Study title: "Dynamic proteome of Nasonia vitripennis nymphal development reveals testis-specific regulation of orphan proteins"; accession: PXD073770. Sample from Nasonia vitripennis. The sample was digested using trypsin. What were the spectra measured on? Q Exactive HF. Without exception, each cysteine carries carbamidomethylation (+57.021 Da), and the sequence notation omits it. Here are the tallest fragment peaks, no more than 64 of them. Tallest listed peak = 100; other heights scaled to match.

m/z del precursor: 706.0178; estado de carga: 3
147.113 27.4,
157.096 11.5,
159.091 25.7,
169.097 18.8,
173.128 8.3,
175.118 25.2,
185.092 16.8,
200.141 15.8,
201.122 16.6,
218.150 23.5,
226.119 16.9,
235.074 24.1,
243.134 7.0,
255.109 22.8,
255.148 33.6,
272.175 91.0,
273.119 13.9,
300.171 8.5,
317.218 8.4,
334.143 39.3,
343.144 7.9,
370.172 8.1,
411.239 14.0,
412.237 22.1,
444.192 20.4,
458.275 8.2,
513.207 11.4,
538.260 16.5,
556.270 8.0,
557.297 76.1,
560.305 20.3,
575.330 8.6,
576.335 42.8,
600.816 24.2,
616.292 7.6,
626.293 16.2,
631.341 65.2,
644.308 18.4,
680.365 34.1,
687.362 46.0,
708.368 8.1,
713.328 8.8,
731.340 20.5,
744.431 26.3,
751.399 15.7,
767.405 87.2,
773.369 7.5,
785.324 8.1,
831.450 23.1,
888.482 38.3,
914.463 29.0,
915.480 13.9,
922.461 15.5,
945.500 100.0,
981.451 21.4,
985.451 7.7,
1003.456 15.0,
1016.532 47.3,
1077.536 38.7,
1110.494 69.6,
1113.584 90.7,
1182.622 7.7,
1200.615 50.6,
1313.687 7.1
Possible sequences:
#1 GSQPSVCSISPAGGSLANEVAK | confident
Modifications: only the fixed ones
Elemental formula: C87H146N26O33S
Calculated monoisotopic mass: 2115.0266 Da
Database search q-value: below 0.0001
Species: Nasonia vitripennis
Measured neutral mass: 2115.032 Da
Residues whose order the peaks leave open: G1-Q3, S5-V6, C7-S8, N18-E19
Ion assignments:
147.113 → y1
157.096 → internal PS-CO
169.097 → internal PA
185.092 → internal PS
200.141 → y2-H2O
201.122 → y2-NH3
218.150 → y2
226.119 → internal QP
255.109 → b3-H2O
273.119 → b3
317.218 → y3
370.172 → b4
444.192 → internal PSVC
538.260 → b6-H2O
556.270 → b6
557.297 → y12++
560.305 → y5
600.816 → y13++
631.341 → y6
644.308 → internal PSVCSI
744.431 → y7
785.324 → b8-H2O
831.450 → y8
888.482 → y9
922.461 → y19++
945.500 → y10
985.451 → b10-H2O
1003.456 → b10
1016.532 → y11
1113.584 → y12
1182.622 → y13-H2O
1200.615 → y13
1313.687 → y14